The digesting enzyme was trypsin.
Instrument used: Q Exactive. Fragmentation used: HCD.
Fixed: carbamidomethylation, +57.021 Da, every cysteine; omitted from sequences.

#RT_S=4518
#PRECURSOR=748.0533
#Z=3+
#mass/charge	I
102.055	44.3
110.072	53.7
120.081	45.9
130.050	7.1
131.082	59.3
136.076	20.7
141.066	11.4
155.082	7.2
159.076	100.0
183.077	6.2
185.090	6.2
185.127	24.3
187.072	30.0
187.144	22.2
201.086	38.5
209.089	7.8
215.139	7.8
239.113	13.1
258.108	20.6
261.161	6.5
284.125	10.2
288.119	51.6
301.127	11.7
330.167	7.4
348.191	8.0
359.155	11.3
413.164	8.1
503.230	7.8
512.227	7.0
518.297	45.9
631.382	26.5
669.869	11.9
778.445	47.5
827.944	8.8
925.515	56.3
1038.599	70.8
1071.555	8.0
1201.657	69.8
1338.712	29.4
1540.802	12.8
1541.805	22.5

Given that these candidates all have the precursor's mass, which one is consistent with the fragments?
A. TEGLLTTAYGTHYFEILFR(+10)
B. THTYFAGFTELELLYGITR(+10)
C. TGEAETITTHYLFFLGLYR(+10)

C = TGEAETITTHYLFFLGLYR(+10). b and y ion matches: 2 for A, 3 for B and 14 for C.

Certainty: secure, 99%
Peak annotations:
b_2	159.076
y_8	1038.599
y_9	1201.657
a_2	131.082
y_7	925.515
imm(H)	110.072
b_3	288.119
y_6	778.445
imm(F)	120.081
y_4	518.297
imm(E)	102.055
EA internal	201.086
GE internal	187.072
y_10	1338.712
y_5	631.382
y_1	185.127
y_12+i	1541.805
TI-28 internal	187.144
imm(Y)	136.076
GEA internal	258.108
TH internal	239.113
y_12	1540.802
y_10^2	669.869
HY internal	301.127
b_2-18	141.066
b_4	359.155
y_2	348.191
TI internal	215.139
LF internal	261.161
EA-18 internal	183.077